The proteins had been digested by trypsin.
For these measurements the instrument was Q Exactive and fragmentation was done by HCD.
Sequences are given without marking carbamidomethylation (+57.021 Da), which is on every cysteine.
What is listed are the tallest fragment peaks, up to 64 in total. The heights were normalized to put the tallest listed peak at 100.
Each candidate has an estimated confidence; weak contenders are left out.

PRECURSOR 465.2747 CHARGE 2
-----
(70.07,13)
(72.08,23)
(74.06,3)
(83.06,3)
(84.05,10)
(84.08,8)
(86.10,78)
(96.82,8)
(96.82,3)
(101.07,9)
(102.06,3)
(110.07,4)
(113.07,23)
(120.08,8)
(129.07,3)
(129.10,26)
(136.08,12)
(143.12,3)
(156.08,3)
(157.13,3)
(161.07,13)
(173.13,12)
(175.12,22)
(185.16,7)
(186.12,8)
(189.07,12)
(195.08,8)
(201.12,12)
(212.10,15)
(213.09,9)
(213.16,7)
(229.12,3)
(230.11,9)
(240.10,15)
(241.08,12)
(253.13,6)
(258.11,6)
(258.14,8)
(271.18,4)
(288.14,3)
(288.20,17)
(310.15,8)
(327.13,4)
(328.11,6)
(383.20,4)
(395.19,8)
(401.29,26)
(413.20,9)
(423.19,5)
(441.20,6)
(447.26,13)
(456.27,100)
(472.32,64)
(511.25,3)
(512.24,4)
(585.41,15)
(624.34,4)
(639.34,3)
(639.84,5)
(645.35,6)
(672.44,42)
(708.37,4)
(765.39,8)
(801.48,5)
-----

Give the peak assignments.
mz,ion
175.12,y1 +R
288.20,y2 +L
401.29,y3 +L
472.32,y4 +A
585.41,y5 +L
672.44,y6 +S
801.48,y7 +E
258.11,b2 +QE
271.18,y2-NH3
240.10,b2-H2O
241.08,b2-NH3
327.13,b3-H2O
328.11,b3-NH3
441.20,b4-NH3
511.25,b5-H2O
512.24,b5-NH3
624.34,b6-H2O
101.07,a1
230.11,a2
456.27,parent-H2O^2
173.13,internal-SL-CO
201.12,internal-SL
84.05,Imm-E-H2O
86.10,Imm-L/I
102.06,Imm-E

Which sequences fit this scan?
QESLALLR (99%)

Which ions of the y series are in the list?
y1, y2, y3, y4, y5, y6 and y7.

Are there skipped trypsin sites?
There are none.

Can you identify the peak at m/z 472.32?
The ion at m/z 472.32 is y4, corresponding to the last 4 residues (ALLR), charge 1+.

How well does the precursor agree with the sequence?
The calculated m/z is 465.2744, so the error is +0.7 ppm.